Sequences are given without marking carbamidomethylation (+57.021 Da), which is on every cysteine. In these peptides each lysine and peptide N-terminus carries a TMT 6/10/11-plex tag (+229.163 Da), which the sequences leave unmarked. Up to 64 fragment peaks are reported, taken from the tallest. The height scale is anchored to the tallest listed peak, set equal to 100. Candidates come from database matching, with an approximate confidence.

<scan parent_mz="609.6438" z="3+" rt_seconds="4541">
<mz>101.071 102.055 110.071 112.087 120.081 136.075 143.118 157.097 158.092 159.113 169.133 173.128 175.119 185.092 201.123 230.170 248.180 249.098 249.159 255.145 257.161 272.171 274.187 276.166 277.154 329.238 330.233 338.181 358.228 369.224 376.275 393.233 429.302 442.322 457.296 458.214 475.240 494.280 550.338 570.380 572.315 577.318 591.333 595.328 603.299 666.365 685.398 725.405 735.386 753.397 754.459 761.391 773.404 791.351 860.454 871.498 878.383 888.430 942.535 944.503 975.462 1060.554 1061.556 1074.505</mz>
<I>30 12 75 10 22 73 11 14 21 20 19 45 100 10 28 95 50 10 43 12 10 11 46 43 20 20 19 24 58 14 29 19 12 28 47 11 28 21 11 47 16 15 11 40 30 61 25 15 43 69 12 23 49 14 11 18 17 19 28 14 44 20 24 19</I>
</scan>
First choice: YTTASVSDGLQHYR
Conf.: 99%
Molecular formula: C77[13C]4H124N21[15N]O26 | Precursor mass error: -3.6 ppm | Share of listed intensity explained: 48% | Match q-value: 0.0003 | Source protein: E3 ubiquitin/ISG15 ligase TRIM25 (Trim25, Q61510) | Residues: 481-494 | Taxon: Mus musculus | Precursor neutral mass: 1825.910 Da | Order not shown by the fragments: G9-L10
Ion assignments:
175.119: y1
338.181: y2
475.240: y3
603.299: y4
773.404: y6
888.430: y7
975.462: y8
393.233: b1
494.280: b2
595.328: b3
666.365: b4
753.397: b5
158.092: y1-NH3
458.214: y3-NH3
577.318: b3-H2O
735.386: b5-H2O
725.405: a5
101.071: imm(Q)
110.071: imm(H)
112.087: imm(R-NH3)
136.075: imm(Y)
230.170: tag ion
Apparently also in the isolation window: VLQPSPVSPSDTDTR [z=3] - y2 276.166, b2 442.322, b3 570.380, b5 754.459, y7 791.351, y8 878.383, y10 1074.505

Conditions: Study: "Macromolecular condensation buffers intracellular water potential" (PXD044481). Material from Mus musculus was analysed. Sample details: material: primary lung fibroblasts; tmt channels: control, hypoosmotic, hyperosmotic, low temperature, high temperature (duplicates) mixed in one run. The digesting enzyme was trypsin. The fragmentation method was HCD, and the measurements were made on Q Exactive.